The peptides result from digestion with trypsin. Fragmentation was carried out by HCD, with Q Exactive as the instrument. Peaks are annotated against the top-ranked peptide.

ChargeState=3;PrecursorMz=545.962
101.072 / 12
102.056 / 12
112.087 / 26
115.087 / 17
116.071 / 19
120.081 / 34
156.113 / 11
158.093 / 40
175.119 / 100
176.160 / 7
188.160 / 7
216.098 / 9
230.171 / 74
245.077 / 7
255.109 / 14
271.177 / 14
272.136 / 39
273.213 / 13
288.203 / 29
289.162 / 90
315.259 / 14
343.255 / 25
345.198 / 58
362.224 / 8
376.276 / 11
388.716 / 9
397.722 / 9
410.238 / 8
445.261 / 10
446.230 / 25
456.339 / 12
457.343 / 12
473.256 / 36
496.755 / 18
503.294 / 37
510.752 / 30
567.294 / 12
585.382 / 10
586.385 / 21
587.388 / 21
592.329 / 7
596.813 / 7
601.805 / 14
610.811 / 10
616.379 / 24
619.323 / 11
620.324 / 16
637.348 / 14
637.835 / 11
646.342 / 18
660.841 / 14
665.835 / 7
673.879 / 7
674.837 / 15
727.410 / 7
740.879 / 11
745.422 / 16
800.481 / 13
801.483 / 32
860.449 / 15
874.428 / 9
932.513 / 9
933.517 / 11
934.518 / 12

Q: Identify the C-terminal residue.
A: Arginine, R.

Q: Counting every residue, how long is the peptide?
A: Residues: 11.

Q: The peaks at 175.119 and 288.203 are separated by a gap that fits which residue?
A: A difference of 113.084 is observed; it matches leucine or isoleucine (L/I), residue mass 113.084.

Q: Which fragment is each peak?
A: 175.12 = y1 | 288.20 = y2 | 503.29 = y4 | 616.38 = y5 | 745.42 = y6 | 860.45 = y7 | 646.34 = y10(2+) | 345.20 = b1 | 473.26 = b2 | 620.32 = b3 | 388.72 = b4(2+) | 446.23 = b5(2+) | 510.75 = b6(2+) | 567.29 = b7(2+) | 610.81 = b8(2+) | 674.84 = b9(2+) | 158.09 = y1-NH3 | 271.18 = y2-NH3 | 727.41 = y6-H2O | 637.84 = y10-NH3(2+) | 874.43 = b5-NH3 | 601.81 = b8-H2O(2+) | 665.84 = b9-H2O(2+) | 445.26 = a2 | 592.33 = a3 | 216.10 = int. SQ | 245.08 = int. DE | 272.14 = int. RD | 101.07 = immonium Q | 102.06 = immonium E | 112.09 = immonium R-NH3 | 120.08 = immonium F | 230.17 = intact tag

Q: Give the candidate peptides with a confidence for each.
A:
1. [+229.1629]-DQFRDEISQLR (0.99)

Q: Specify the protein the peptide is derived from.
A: Friend virus susceptibility protein 1 (Fv1, P70213), residues 96 to 106; it is shared, with other genes numbering 3.

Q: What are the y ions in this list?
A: y1, y2, y4, y5, y6, y7 and y10.

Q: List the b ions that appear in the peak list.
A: b1, b2, b3, b4, b5, b6, b7, b8 and b9.